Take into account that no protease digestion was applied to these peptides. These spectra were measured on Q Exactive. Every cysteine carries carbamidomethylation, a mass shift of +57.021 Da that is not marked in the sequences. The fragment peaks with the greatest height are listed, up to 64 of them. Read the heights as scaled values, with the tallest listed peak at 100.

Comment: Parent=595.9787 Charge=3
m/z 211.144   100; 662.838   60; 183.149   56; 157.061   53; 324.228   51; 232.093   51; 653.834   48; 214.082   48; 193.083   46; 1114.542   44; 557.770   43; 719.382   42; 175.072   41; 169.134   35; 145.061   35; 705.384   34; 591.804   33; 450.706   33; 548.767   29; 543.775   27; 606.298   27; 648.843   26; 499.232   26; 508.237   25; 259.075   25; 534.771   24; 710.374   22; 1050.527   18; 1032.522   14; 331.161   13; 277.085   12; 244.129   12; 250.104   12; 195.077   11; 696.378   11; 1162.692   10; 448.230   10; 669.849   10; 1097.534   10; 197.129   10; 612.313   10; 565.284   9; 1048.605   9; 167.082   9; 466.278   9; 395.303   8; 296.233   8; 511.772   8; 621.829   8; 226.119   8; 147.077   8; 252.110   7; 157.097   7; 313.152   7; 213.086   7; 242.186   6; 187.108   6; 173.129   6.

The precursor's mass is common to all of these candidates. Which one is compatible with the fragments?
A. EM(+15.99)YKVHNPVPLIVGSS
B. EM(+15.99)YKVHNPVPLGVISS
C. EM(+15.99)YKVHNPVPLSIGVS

A, which is EM(+15.99)YKVHNPVPLIVGSS. Series b and y, matched ions: 9 for A, 7 for B and 6 for C.

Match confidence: very high
Assigned peaks: int(PL) (211.144); b11++ (662.838); int(PL-CO) (183.149); int(PLI) (324.228); y3-H2O (232.093); b11-H2O++ (653.834); y2 (193.083); b9 (1114.542); b9++ (557.770); b12++ (719.382); y2-H2O (175.072); int(PV-CO) (169.134); int(GS) (145.061); b7-H2O++ (450.706); b9-H2O++ (548.767); b10++ (606.298); b8-H2O++ (499.232); b8++ (508.237); b2-H2O (259.075); b12-H2O++ (710.374); y4-H2O (331.161); b2 (277.085); int(VGS) (244.129); y3 (250.104); int(VHNP) (448.230); int(PV) (197.129); int(VGS-H2O) (226.119); int(HN) (252.110); int(VG) (157.097); b2-CH4SO (213.086)